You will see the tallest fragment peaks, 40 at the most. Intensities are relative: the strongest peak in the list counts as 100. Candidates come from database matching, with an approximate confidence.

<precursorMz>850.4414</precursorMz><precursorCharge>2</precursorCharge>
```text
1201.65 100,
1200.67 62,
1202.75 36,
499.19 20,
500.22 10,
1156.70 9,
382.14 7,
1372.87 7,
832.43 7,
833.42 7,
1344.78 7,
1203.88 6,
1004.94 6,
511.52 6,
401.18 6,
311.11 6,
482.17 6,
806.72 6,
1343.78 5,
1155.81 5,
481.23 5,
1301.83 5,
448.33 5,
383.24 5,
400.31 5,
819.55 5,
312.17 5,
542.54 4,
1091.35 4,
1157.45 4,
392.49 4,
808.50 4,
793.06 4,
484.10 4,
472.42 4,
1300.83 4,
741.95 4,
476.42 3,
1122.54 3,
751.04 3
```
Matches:
1) EAQAVPATLQ[Deamidated]ELEATK (confidence 0.85)
2) another sequence or form (confidence 0.15)
Formula: C73H122N18O28
Cleavages seen: 4 of 15
Stretches of unproven order: E1-A4, P6-L9, Q10-L12, E13-K16
Interpreted peaks: {"y11": 1201.65, "y11 13C": 1202.75, "b5": 499.19, "b4-H2O": 382.14, "b3-H2O": 311.11, "b5-NH3": 482.17, "b5-H2O": 481.23, "y4": 448.33, "b4": 400.31, "y7": 819.55, "y12": 1300.83, "b11-NH3": 1122.54}

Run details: Proteins were proteolysed with trypsin. Instrument for these spectra: LTQ Orbitrap Elite. Fragment m/z values are accurate only to about 0.5.